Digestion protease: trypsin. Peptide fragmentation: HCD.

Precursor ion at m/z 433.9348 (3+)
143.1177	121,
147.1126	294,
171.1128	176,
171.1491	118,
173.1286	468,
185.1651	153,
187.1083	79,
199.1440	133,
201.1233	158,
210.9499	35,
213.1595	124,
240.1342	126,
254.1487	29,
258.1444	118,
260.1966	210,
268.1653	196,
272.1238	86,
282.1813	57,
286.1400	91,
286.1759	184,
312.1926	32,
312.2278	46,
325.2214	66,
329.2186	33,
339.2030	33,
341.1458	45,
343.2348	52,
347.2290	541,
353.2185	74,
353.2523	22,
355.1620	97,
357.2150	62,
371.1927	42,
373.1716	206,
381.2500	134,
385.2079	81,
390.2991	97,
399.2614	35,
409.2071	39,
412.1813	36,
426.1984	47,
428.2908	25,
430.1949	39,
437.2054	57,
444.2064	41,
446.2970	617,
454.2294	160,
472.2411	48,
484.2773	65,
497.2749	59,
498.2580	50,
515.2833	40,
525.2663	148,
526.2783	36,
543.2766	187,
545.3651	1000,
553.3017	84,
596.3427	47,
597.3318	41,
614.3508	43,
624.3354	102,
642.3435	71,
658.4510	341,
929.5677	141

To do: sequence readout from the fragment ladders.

The uncharged mass of the precursor at m/z 433.9348 (3+) is 1298.783 Da.

y series | from C-terminus | start H2O + H+ (19.018):
y1 147.1126: +128.0948 = K
y2 260.1966: +113.0840 = L/I
y3 347.2290: +87.0324 = S
y4 446.2970: +99.0680 = V
y5 545.3651: +99.0681 = V
y6 658.4510: +113.0859 = L/I
y? 929.5677: +271.1167 = possibly D + R
Remainder from the last y ion to MH+: 370.22 = a gap of unknown composition

b-ion series, N-terminus onward, starting at 1.007 (a proton):
b2 171.1128: +170.1055 = possibly A + V, or G + L/I
b3 258.1444: +87.0316 = S
b? 543.2766: +285.1322 = possibly E + R, or V + W
b? 642.3435: +99.0669 = V

Given the precursor mass, the b ion at 258.1444 and the y ion at 929.5677 break bonds that are 113.09 apart: L/I
Given the precursor mass, the b ion at 543.2766 and the y ion at 929.5677 break bonds that are 172.05 apart: possibly D + G

Sequence with mass gaps: [gap 170.1055]SL[gap 172.05]VLVVSLK. Mass does not tell L from I, so L stands for either.

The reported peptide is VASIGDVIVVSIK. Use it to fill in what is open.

170.1055 Da is VA, whose residues add up to 170.106.
172.05 Da is GD, whose residues add up to 172.048.
The whole peptide comes to 1298.781 Da, against 1298.783 measured.

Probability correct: 0.99
Assignments: 143.1177 a2, 147.1126 y1, 171.1128 b2, 171.1491 int(VV-CO), 173.1286 int(SI-CO), 185.1651 int(VI-CO), 187.1083 int(VS), 199.1440 int(VV), 201.1233 int(SI), 213.1595 int(VI), 240.1342 b3-H2O, 258.1444 b3, 260.1966 y2, 268.1653 int(VVS-H2O), 272.1238 int(GDV), 286.1400 int(IGD), 286.1759 int(VVS), 312.2278 int(VIV), 329.2186 y3-H2O, 347.2290 y3, 353.2185 b4-H2O, 373.1716 int(SIGD), 385.2079 int(IGDV), 399.2614 int(IVVS), 428.2908 y4-H2O, 446.2970 y4, 515.2833 a6, 525.2663 b6-H2O, 543.2766 b6, 545.3651 y5, 614.3508 a7, 624.3354 b7-H2O, 642.3435 b7, 658.4510 y6, 929.5677 y9